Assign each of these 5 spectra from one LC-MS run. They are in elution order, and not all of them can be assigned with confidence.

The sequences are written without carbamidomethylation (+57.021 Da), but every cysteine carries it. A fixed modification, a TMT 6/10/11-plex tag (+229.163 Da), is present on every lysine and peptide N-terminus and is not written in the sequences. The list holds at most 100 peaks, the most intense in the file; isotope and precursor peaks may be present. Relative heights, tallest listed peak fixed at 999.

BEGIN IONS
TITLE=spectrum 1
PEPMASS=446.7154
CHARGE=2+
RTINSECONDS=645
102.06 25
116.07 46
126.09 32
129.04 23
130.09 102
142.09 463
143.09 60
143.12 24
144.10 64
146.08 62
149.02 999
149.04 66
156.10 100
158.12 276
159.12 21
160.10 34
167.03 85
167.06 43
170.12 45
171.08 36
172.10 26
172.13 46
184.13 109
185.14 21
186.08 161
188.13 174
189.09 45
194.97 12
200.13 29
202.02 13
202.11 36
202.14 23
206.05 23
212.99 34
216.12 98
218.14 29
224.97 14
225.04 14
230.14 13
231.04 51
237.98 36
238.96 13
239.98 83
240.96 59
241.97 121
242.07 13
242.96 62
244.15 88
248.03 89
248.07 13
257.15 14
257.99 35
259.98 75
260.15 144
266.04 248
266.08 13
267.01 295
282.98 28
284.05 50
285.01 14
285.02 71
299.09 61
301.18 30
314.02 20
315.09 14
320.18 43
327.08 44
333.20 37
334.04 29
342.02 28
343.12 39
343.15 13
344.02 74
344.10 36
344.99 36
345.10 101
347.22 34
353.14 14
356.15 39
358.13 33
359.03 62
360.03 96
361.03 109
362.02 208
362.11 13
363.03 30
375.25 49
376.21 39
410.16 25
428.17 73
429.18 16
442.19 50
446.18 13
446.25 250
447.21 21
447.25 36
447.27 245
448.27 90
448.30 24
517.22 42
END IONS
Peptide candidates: no peptide assigned

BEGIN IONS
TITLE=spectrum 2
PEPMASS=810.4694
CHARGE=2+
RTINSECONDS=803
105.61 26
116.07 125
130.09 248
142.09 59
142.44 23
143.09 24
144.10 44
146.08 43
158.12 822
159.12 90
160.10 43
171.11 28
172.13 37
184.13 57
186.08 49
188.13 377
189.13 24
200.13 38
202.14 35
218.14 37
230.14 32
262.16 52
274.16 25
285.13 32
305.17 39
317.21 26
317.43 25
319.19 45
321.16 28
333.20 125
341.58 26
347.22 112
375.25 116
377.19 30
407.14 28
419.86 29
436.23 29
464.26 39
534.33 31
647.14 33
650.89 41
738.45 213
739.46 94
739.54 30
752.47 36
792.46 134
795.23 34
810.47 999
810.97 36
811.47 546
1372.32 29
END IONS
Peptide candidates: no reliable match

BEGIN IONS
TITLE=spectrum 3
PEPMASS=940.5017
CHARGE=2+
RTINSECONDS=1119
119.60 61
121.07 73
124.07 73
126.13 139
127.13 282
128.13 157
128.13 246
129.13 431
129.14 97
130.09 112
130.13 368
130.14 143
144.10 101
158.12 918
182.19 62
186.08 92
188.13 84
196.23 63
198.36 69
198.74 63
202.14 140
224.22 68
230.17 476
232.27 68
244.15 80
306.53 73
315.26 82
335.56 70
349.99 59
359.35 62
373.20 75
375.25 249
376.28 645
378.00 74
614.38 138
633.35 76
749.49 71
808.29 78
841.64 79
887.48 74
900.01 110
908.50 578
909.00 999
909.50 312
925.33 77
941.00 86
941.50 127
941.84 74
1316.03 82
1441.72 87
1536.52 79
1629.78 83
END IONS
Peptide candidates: no confident match

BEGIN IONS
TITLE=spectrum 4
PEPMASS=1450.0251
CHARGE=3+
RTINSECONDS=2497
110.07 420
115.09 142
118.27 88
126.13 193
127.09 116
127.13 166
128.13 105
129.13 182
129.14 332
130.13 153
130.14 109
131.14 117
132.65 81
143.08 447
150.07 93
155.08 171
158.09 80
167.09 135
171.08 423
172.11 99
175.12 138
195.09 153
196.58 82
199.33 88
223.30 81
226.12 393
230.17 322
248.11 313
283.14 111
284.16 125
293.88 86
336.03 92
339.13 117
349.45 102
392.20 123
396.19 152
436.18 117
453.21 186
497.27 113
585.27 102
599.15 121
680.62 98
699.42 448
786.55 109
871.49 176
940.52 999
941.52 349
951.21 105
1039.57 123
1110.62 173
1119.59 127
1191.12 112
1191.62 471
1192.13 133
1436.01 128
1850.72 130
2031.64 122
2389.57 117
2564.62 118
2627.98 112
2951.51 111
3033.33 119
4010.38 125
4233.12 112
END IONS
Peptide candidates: unidentified

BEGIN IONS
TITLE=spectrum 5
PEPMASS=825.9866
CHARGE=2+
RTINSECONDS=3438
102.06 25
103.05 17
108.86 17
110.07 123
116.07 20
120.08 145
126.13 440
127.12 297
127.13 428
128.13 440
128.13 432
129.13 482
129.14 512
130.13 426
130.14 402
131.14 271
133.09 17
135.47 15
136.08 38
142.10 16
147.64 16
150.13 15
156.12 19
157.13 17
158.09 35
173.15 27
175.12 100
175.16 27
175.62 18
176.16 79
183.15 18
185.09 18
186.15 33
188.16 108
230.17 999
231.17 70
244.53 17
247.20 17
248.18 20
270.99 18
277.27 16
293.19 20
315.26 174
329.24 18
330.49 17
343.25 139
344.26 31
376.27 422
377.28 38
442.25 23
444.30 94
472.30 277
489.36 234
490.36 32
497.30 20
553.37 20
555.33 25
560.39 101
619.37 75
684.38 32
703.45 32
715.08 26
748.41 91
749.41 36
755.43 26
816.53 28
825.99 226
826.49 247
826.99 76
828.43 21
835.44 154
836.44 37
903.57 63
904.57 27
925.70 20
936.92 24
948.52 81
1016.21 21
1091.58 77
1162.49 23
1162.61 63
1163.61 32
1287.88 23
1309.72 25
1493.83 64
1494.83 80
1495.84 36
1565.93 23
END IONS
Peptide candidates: unidentified

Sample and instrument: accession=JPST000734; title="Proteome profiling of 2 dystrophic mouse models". Source species: Mus musculus. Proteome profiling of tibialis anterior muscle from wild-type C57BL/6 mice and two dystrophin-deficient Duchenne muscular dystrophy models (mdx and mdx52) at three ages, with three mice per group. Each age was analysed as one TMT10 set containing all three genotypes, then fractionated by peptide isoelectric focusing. Enzyme used for proteolysis: trypsin. Fragmentation by HCD; spectra measured on Q Exactive.